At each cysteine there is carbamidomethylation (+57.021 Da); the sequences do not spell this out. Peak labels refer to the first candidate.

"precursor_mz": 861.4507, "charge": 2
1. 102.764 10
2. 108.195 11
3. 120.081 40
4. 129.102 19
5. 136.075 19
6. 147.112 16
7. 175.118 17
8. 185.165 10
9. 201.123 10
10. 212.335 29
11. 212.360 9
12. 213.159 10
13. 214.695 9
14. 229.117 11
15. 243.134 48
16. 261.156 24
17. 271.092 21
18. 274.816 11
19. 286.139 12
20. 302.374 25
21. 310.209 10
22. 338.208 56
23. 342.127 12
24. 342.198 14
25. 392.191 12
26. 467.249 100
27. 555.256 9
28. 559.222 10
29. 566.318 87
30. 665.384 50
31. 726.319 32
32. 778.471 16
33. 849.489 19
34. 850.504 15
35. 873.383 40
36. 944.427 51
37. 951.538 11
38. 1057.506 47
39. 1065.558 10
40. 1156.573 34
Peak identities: y1 = 147.11 | y2 = 261.16 | y3 = 392.19 | y4 = 555.26 | y6 = 726.32 | y7 = 873.38 | y8 = 944.43 | y9 = 1057.51 | y10 = 1156.57 | b3 = 338.21 | b4 = 467.25 | b5 = 566.32 | b6 = 665.38 | b7 = 778.47 | b8 = 849.49 | y1-H2O = 129.10 | a3 = 310.21 | internal-VL-CO = 185.17 | internal-EV-CO = 201.12 | internal-VL = 213.16 | internal-EV = 229.12 | internal-LE = 243.13 | internal-LEV = 342.20 | immonium F = 120.08 | immonium Y = 136.08 | b8+i = 850.50
First choice: (-17.03)-QLLEVVLAFGNYMNK
Est. probability: 99%
Formula: C80H124N18O22S | Explained intensity: 80% | Cleavages seen: 11 of 14 | Order not fixed by the main ion series: Q1-L3, G10-N11

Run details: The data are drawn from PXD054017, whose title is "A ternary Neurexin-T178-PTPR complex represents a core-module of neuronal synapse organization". The study covers Mus musculus and Rattus norvegicus. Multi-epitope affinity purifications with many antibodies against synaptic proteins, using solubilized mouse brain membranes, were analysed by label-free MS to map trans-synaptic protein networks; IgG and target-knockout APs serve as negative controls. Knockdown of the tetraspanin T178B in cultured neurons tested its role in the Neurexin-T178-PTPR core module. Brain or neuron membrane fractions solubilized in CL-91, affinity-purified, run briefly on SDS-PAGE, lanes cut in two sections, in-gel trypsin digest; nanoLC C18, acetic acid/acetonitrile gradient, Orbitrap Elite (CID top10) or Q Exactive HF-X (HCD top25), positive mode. Sample details: material: brain membrane fraction; treatment: none (input membranes); method: Q Exactive HF-X, HCD top25. Digest: trypsin. The peptide ions were fragmented by HCD.